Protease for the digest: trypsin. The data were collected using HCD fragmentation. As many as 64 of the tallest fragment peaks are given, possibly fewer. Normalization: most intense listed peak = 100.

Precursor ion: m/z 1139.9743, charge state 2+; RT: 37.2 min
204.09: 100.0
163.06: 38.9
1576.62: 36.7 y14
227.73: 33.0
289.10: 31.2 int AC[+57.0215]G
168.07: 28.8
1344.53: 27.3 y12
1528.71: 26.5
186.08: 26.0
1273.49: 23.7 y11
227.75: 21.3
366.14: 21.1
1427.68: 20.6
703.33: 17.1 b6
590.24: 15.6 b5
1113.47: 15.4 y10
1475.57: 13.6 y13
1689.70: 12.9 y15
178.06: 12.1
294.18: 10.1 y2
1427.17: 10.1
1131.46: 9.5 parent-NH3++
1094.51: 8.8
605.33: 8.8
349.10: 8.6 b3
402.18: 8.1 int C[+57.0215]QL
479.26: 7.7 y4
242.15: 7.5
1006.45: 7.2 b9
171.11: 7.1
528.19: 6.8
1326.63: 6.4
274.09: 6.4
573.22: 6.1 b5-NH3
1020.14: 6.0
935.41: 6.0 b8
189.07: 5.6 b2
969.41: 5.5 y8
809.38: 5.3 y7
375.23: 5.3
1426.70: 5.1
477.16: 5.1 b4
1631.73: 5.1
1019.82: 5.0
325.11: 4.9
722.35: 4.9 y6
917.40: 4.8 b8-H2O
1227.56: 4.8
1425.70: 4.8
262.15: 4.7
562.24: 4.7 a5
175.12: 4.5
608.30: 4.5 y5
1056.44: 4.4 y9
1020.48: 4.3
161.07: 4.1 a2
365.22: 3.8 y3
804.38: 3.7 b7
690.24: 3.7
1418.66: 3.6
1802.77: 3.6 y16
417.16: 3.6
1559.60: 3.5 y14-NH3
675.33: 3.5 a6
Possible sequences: {"GMC[+57.0215]QLITMAC[+57.0215]GSC[+57.0215]SNENAFK": "very strong"}
Molecular formula: C90H147N27O32S5; Precursor mass error: +1.4 ppm; Intensity explained: 42%; Bond coverage: 17 of 19; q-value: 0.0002; Precursor neutral mass: 2277.934 Da; Residues whose order the peaks leave open: G1-M2, F19-K20